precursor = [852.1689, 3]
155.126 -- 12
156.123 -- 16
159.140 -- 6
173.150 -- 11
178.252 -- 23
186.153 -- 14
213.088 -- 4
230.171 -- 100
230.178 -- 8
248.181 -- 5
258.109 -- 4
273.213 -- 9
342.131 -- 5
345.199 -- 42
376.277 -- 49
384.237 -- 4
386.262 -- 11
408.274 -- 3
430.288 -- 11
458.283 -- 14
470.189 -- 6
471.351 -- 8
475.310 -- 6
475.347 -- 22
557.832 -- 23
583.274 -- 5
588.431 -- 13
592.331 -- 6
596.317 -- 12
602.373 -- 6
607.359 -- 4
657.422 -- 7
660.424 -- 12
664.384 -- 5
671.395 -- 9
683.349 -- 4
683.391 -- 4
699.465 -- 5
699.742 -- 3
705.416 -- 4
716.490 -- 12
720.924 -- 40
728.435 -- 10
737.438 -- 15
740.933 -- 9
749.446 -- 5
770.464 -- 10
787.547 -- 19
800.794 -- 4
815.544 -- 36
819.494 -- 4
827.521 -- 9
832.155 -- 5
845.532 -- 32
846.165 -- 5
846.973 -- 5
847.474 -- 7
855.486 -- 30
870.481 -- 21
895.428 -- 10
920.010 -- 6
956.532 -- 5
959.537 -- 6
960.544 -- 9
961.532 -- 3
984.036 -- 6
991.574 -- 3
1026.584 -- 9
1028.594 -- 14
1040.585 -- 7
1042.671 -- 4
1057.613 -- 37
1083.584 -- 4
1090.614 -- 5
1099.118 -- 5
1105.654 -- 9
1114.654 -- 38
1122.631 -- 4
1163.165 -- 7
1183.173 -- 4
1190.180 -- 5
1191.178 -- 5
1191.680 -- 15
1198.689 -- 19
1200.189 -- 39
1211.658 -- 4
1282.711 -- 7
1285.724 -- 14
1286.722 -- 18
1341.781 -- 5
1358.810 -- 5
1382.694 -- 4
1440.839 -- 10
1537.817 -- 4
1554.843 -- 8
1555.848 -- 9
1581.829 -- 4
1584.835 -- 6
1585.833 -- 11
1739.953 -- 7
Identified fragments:
* 376.277 = y1 +K(tmt)
* 475.347 = y2 +V
* 588.431 = y3 +L
* 716.490 = y4 +Q
* 845.532 = y5 +E
* 1057.613 = y7 +PD
* 607.359 = y8(2+) +R
* 664.384 = y9(2+) +N
* 1440.839 = y10 +L
* 720.924 = y10(2+)
* 1739.953 = y13 +PSD
* 870.481 = y13(2+)
* 699.742 = y14(3+) +K(tmt)
* 1105.654 = y15(2+) +L
* 737.438 = y15(3+)
* 345.199 = b1 +(tmt)-D
* 458.283 = b2 +L
* 815.544 = b3 +K(tmt)
* 408.274 = b3(2+)
* 1114.654 = b6 +PSD
* 557.832 = b6(2+)
* 1341.781 = b8 +LN
* 671.395 = b8(2+)
* 749.446 = b9(2+) +R
* 855.486 = b11(2+) +PD
* 920.010 = b12(2+) +E
* 984.036 = b13(2+) +Q
* 1040.585 = b14(2+) +L
* 699.465 = y4-NH3
* 827.521 = y5-H2O
* 740.933 = b9-NH3(2+)
* 846.973 = b11-NH3(2+)
* 430.288 = a2
* 787.547 = a3
* 846.165 = precursor-H2O(3+)
* 213.088 = int(PD)
* 258.109 = int(EQ)
* 342.131 = int(PDE)
* 384.237 = int(LNR)
* 470.189 = int(PDEQ)
* 471.351 = int(LK(tmt))
* 583.274 = int(PDEQL)
* 683.349 = int(PSDLNR)
* 230.171 = cleaved tag
* 847.474 = b11-NH3(2+) isotope
Possible peptides: {"(tmt)-DLK(tmt)PSDLNRPDEQLVK(tmt)": "firm"}
Formula: C104[13C]12H195N26[15N]3O34
Precursor mass error: +4.5 ppm
Matched intensity: 60%
Cleavages seen: 12 of 15
Species: Desulfitobacterium hafniense
Stretches of unproven order: P4-D6, P10-D11

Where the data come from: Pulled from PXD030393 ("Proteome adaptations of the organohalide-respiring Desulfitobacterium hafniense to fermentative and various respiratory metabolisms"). The sample was obtained from Desulfitobacterium hafniense DCB-2. Sample details: strain: DCB-2; material: cells; extract: OFF-Gel peptide fraction; fraction: 02. Digestion: trypsin. The spectra come from Orbitrap Fusion Lumos, and fragmentation was by HCD.